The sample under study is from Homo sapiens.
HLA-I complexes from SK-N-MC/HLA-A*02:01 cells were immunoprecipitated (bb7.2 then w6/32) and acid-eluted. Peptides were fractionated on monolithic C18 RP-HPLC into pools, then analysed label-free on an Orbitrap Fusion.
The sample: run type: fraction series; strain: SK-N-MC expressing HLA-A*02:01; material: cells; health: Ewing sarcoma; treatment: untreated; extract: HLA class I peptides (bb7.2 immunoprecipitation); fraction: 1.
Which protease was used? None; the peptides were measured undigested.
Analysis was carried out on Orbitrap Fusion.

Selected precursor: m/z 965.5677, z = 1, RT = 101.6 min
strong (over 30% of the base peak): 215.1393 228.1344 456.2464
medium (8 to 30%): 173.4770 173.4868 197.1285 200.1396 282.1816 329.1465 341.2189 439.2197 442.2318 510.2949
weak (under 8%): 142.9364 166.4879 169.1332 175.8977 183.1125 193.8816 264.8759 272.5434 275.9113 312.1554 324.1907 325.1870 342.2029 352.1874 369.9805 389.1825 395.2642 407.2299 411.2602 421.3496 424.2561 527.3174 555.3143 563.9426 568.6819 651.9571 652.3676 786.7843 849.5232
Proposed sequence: NLLDVPVPV
Conf.: 99%
Modifications: none
Chemical formula: C45H76N10O13
Monoisotopic mass: 964.5593 Da
Error: +1.1 ppm
Explained intensity: 65%
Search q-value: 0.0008
From protein: Dynamin-1-like protein (DNM1L, O00429)
Location: 624-632
Species: Homo sapiens
Observed mass: 964.560 Da
Residues the ladder does not order: N1-L2, P8-V9
Annotated peaks: y2-H2O+ = 197.1285, a2+ = 200.1396, y2+ = 215.1393, b2+ = 228.1344, internal-DVP = 312.1554, b3+ = 341.2189, internal-LLD = 342.2029, y4+ = 411.2602, b4-NH3+ = 439.2197, b4+ = 456.2464, a5+ = 527.3174, b5+ = 555.3143, b6+ = 652.3676